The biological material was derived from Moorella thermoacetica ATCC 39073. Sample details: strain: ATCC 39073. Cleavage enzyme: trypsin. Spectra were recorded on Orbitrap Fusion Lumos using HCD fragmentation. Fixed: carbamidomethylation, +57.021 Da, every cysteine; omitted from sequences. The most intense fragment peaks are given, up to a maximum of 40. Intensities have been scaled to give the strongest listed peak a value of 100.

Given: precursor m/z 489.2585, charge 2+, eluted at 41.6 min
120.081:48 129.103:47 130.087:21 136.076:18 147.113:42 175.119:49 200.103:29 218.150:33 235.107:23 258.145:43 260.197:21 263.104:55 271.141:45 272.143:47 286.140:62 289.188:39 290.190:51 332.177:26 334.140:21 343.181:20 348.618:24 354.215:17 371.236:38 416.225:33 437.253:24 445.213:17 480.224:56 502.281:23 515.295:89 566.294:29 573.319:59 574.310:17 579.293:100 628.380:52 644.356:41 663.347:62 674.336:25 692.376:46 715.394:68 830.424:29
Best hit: N(deam)GLIVTGM(ox)R (confidence 0.95)
Formula: C40H72N12O14S
Monoisotopic mass: 976.5012 Da
Precursor error: +1.3 ppm
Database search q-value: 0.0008
Observed mass: 976.502 Da
Residues whose order the peaks leave open: N1-L3, T6-M8
Assignments: 175.119 = y(1); 258.145 = a(3); 286.140 = b(3); 416.225 = y(4)-64; 480.224 = y(4); 515.295 = y(5)-64; 579.293 = y(5); 628.380 = y(6)-64; 692.376 = y(6)